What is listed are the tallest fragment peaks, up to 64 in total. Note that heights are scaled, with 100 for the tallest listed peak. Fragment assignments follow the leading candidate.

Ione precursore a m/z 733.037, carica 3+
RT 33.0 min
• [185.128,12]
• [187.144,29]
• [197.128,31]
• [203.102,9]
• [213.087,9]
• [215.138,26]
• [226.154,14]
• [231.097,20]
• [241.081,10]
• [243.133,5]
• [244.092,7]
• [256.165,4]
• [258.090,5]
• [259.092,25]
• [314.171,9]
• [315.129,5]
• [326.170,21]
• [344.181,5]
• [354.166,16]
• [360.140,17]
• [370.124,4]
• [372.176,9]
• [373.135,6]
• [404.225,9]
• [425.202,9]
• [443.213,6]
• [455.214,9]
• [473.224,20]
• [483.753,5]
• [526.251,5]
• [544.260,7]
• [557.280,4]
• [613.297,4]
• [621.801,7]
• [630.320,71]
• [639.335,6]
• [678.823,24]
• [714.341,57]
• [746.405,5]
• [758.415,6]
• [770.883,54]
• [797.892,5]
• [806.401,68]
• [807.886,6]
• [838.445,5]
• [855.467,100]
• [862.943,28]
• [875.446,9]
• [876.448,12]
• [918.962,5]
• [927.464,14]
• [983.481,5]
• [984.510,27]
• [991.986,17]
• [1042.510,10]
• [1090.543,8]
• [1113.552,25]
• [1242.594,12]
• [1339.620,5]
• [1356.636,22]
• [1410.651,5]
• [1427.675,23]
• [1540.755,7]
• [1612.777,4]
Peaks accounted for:
404.225  y(3) +QTR
630.320  y(5) +PE
758.415  y(6) +K
855.467  y(7) +P
984.510  y(8) +E
1113.552  y(9) +E
557.280  y(9)++
1242.594  y(10) +E
621.801  y(10)++
1356.636  y(11) +N
678.823  y(11)++
1427.675  y(12) +A
714.341  y(12)++
1540.755  y(13) +L
770.883  y(13)++
806.401  y(14)++ +A
862.943  y(15)++ +L
927.464  y(16)++ +E
991.986  y(17)++ +E
1042.510  y(18)++ +T
215.138  b(2) +LT
344.181  b(3) +E
473.224  b(4) +E
613.297  y(5)-NH3
838.445  y(7)-NH3
483.753  y(8)-H2O++
1339.620  y(11)-NH3
1410.651  y(12)-NH3
797.892  y(14)-NH3++
983.481  y(17)-NH3++
197.128  b(2)-H2O
326.170  b(3)-H2O
455.214  b(4)-H2O
639.335  b(6)-H2O
187.144  a(2)
185.128  internal LA
203.102  internal TE-CO
213.087  internal TE-H2O
226.154  internal PK
231.097  internal TE
241.081  internal EE-H2O
243.133  internal EL
244.092  internal NE
256.165  internal ALA
259.092  internal EE
314.171  internal ELA
315.129  internal ANE
354.166  internal EEL-H2O
360.140  internal TEE
372.176  internal EEL
373.135  internal NEE
443.213  internal EELA
Candidate sequences:
1. LTEELALANEEEPKPEQTR - almost certain
PTMs: none | Formula: C93H153N25O36 | Calculated monoisotopic mass: 2196.0910 Da | Intensity explained: 92% | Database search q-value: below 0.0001 | From protein: Altered inheritance of mitochondria protein 21 (CTHT_0042770, G0SAM1) | Residues: 92-110 | Neutral mass: 2196.089 Da | Stretches of unproven order: P15-E16, Q17-R19

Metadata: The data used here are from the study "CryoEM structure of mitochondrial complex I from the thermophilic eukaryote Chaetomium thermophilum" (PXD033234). In terms of species, the sample is from Thermochaetoides thermophila. Recorded for this sample: material: purified mitochondrial complex I. For digestion, trypsin was used. Instrument: Orbitrap Fusion Lumos, HCD.